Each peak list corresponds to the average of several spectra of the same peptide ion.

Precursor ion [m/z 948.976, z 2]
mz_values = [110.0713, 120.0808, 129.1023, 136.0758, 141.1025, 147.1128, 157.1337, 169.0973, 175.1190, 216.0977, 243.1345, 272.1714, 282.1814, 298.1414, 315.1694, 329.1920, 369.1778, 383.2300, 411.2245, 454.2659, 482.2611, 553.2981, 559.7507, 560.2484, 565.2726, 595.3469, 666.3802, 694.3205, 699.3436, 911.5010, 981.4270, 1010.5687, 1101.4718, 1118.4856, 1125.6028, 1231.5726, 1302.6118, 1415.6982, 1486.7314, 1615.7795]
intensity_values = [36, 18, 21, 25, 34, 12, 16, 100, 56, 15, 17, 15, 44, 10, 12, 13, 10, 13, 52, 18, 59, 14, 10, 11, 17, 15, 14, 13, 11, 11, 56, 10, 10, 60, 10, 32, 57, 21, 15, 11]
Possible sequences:
* PALEAIALHGTEENFER: high, 99%
Modified residues: none | Bonds covered: 11 of 16 | From protein: Uncharacterized protein YecA (yecA, P0AD05) | Residues: 139-155
Fragment annotation:
| m/z | ion |
|---|---|
| 175.1190 | y1 |
| 565.2726 | y4 |
| 694.3205 | y5 |
| 981.4270 | y8 |
| 1118.4856 | y9 |
| 559.7507 | y9^2+ |
| 1231.5726 | y10 |
| 1302.6118 | y11 |
| 1415.6982 | y12 |
| 1486.7314 | y13 |
| 1615.7795 | y14 |
| 169.0973 | b2 |
| 282.1814 | b3 |
| 411.2245 | b4 |
| 482.2611 | b5 |
| 595.3469 | b6 |
| 666.3802 | b7 |
| 1101.4718 | y9-17 |
| 699.3436 | y12-18^2+ |
| 141.1025 | a2 |
| 383.2300 | a4 |
| 454.2659 | a5 |
| 243.1345 | int LE |
| 110.0713 | imm H |
| 120.0808 | imm F |
| 560.2484 | y9^2+ M+1 |

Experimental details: Taxonomy: Escherichia coli. Method used for fragmentation: HCD.